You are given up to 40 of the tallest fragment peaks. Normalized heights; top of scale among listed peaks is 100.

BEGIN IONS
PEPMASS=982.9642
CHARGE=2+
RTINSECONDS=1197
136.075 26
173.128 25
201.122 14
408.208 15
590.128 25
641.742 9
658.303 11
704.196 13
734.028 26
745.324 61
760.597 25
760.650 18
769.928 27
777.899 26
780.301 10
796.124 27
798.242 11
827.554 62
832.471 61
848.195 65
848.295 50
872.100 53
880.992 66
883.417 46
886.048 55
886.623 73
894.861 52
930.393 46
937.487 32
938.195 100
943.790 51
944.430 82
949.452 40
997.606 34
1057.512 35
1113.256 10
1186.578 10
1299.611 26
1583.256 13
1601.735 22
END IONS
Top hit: SIYSSQNQLAQSSYSSSK, 90%
Mods: none
Chemical formula: C82H129N23O33
Precursor mass error: +0.8 ppm
Explained intensity: 18%
Bond coverage: 7 of 17
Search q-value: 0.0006
Interpreted peaks:
944.430,y9
1057.512,y10
136.075,imm Y
1299.611,y12
173.128,a2
1601.735,y15
408.208,y4
201.122,b2
658.303,y6

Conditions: Material from Spironucleus salmonicida was analysed. The sample: extract: native anti-HA co-immunoprecipitation eluate. Digestion: trypsin. The spectra were recorded on Orbitrap Fusion Lumos.